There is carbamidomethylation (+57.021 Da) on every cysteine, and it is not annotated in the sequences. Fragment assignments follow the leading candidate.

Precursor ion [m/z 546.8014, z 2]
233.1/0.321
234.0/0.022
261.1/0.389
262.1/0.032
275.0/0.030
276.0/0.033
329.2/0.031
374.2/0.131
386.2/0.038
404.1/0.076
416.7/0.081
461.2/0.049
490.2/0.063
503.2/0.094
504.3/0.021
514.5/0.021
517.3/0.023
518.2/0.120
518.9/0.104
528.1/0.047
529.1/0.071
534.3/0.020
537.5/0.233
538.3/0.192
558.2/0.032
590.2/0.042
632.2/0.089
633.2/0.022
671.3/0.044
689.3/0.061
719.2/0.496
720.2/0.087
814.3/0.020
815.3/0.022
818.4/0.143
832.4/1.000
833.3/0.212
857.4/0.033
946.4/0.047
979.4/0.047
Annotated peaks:
275.0  y(2)
404.1  y(3)
503.2  y(4)
632.2  y(5)
719.2  y(6)
832.4  y(7)
416.7  y(7) 2+
261.1  b(2)
374.2  b(3)
461.2  b(4)
590.2  b(5)
689.3  b(6)
818.4  b(7)
946.4  b(8)
386.2  y(3)-H2O
814.3  y(7)-H2O
815.3  y(7)-NH3
671.3  b(6)-H2O
233.1  a(2)
537.5  p-H2O 2+
504.3  y(4) 13C
633.2  y(5) 13C
720.2  y(6) 13C
833.3  y(7) 13C
Possible sequences:
* FLLSEVEQK, probability 99%
Calculated mass: 1091.5863 Da | Error: +1.8 ppm | Intensity explained: 81% | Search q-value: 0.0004 | Cleavage: one end was not made by the enzyme

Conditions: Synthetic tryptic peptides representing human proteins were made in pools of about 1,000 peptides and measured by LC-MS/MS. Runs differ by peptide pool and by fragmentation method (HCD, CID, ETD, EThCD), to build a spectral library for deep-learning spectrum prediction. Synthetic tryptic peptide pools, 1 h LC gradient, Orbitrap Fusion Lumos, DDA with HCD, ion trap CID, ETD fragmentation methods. Sample details: run type: standard; material: synthetic tryptic peptide pool. MS2 fragmentation method: CID. Fragment m/z values are accurate only to about 0.5. Material: synthetic peptides.